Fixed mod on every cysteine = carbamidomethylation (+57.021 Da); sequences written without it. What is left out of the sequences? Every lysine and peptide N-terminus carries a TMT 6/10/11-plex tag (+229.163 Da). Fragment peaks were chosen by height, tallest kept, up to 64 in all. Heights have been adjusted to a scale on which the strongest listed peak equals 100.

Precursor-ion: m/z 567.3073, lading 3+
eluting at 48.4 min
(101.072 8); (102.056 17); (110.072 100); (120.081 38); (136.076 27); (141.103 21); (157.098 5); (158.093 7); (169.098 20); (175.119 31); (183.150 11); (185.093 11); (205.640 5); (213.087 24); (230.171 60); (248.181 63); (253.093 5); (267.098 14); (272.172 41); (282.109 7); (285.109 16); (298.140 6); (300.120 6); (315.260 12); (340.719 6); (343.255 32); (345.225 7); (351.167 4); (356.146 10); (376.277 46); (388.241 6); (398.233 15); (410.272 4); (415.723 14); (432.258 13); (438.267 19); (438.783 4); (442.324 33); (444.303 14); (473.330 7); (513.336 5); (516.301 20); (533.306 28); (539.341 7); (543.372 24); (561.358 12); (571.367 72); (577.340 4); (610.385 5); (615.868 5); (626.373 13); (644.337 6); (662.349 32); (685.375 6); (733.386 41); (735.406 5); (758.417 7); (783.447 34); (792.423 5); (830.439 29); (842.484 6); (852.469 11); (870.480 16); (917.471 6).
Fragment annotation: y1 (175.119), y3 (345.225), y4 (432.258), y5 (533.306), y6 (662.349), y7 (733.386), y8 (830.439), y8++ (415.723), y9 (917.471), b1 (343.255), b2 (442.324), b3 (571.367), b5 (783.447), b6 (870.480), y1-NH3 (158.093), y6-H2O (644.337), b6-H2O (852.469), a1 (315.260), a3 (543.372), a6 (842.484), int(PDS-H2O) (282.109), int(PAE) (298.140), int(PDS) (300.120), immonium E (102.056), cleaved tag (230.171)
Suggested sequence: LVEPDSPAETSGLR
Confidence: 99%
Runners-up: none in contention
Modifications: only the fixed ones
Molecular formula: C70[13C]4H123N18[15N]O26
Theoretical neutral mass: 1698.8991 Da
Mass error: +0.6 ppm
Intensity explained: 46%
Source protein: Na(+)/H(+) exchange regulatory cofactor NHE-RF1 (NHERF1, I3KTJ6)
Protein positions: 45-58
Protein's organism: Oreochromis niloticus
Neutral mass: 1698.900 Da
Residues whose order the peaks leave open: P4-D5, G12-L13

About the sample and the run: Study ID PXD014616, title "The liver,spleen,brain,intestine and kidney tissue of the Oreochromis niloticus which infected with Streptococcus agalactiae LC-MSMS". Source organism: Oreochromis niloticus niloticus. Experimental condition: fraction: 5. Digestion: trypsin. Spectra were acquired by HCD fragmentation; the instrument was Q Exactive.